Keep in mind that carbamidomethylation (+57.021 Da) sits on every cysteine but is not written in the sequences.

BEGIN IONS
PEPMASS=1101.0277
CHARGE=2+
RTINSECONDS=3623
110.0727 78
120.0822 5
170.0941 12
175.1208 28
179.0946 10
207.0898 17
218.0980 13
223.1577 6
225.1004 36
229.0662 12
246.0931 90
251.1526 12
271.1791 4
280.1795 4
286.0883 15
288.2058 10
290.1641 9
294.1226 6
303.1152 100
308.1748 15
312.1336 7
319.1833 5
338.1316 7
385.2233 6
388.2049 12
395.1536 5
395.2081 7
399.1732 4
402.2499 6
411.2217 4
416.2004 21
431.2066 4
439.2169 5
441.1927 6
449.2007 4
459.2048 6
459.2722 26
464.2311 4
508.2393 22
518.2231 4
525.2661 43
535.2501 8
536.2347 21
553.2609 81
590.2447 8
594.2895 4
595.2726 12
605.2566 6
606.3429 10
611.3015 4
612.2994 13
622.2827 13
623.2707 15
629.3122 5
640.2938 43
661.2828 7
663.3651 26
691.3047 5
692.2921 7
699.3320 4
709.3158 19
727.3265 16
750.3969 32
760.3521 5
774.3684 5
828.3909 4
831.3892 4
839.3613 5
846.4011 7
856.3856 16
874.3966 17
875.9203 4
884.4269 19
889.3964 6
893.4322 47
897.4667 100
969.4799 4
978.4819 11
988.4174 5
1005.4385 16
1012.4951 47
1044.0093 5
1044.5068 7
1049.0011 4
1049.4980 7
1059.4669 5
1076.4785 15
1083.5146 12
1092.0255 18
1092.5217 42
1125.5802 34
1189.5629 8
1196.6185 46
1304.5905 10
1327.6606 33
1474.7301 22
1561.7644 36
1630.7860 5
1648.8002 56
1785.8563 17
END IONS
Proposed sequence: NMGLHSSFMALDFSGFGNLR
How sure: firm, 99%
Chemical formula: C97H145N27O28S2; Calculated mass: 2200.0194 Da; Explained intensity: 88%; Taxon: Homo sapiens; Precursor neutral mass: 2200.041 Da; Residues the ladder does not order: none
Marked peaks: 110.0727 is immonium H, 120.0822 is immonium F, 175.1208 is y1, 207.0898 is internal HS-H2O, 218.0980 is a2, 223.1577 is internal LH-CO, 225.1004 is internal HS, 229.0662 is b2-NH3, 246.0931 is b2, 251.1526 is internal LH, 271.1791 is y2-NH3, 286.0883 is b3-NH3, 288.2058 is y2, 294.1226 is internal HSS-H2O, 303.1152 is b3, 308.1748 is internal GLH, 312.1336 is internal HSS, 385.2233 is y3-NH3, 388.2049 is a4, 395.2081 is internal GLHS, 399.1732 is b4-NH3, 402.2499 is y3, 416.2004 is b4, 439.2169 is internal MGLH, 459.2048 is internal HSSF, 459.2722 is y4, 525.2661 is a5, 535.2501 is b5-H2O, 536.2347 is b5-NH3, 553.2609 is b5, 606.3429 is y5, 612.2994 is a6, 622.2827 is b6-H2O, 623.2707 is b6-NH3, 640.2938 is b6, 663.3651 is y6, 699.3320 is a7, 709.3158 is b7-H2O, 727.3265 is b7, 750.3969 is y7, 846.4011 is a8, 856.3856 is b8-H2O, 874.3966 is b8, 884.4269 is y16-H2O++, 893.4322 is y16++, 897.4667 is y8, 969.4799 is y18-H2O++, 978.4819 is y18++, 988.4174 is b9-NH3, 1005.4385 is b9, 1012.4951 is y9, 1044.0093 is y19++, 1044.5068 is y19++ M+1, 1076.4785 is b10, 1092.0255 is precursor-H2O++, 1092.5217 is precursor-NH3++, 1125.5802 is y10, 1189.5629 is b11, 1196.6185 is y11, 1304.5905 is b12, 1327.6606 is y12, 1474.7301 is y13, 1561.7644 is y14, 1630.7860 is y15-H2O, 1648.8002 is y15, 1785.8563 is y16

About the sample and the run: Sample source (organism): Homo sapiens. The digesting enzyme was trypsin. Fragmentation: HCD.